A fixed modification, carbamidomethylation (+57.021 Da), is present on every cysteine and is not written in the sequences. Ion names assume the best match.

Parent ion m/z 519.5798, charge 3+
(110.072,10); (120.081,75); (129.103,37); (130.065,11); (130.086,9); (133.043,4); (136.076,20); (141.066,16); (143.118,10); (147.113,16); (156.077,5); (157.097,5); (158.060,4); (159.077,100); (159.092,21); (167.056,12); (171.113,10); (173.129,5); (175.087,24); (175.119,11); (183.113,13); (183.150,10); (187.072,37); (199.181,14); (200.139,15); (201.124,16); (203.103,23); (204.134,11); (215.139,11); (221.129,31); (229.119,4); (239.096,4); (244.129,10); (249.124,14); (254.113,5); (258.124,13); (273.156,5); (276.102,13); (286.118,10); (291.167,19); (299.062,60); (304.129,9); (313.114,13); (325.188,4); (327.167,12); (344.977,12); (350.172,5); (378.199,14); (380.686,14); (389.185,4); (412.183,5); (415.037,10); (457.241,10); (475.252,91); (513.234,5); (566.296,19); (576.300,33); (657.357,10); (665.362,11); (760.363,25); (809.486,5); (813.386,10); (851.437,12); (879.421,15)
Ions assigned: 147.113: y1 +K, 204.134: y2 +G, 291.167: y3 +S, 378.199: y4 +S, 475.252: y5 +P, 576.300: y6 +T, 879.421: y8 +TW[Oxidation], 187.072: b2 +DA, 129.103: y1-H2O, 130.086: y1-NH3, 273.156: y3-H2O, 457.241: y5-H2O, 760.363: y7-H2O, 380.686: y7-H2O 2+, 313.114: b4-H2O, 412.183: b5-H2O, 513.234: b6-H2O, 159.077: a2, 157.097: GV internal, 173.129: VT-CO internal, 183.113: VT-H2O internal, 201.124: VT internal, 221.129: TF-CO internal, 244.129: SGV internal, 249.124: TF internal, 286.118: TW[Oxidation]-H2O internal, 304.129: TW[Oxidation] internal, 350.172: TFT internal, 120.081: F immonium, 159.092: W immonium
Likeliest peptide: DASGVTFTW[Oxidation]TPSSGK
ID confidence: 0.75

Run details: The analysed material came from Homo sapiens. Conditions of this sample: material: sputum. The proteins underwent trypsin digestion. Spectra were acquired on Q Exactive HF.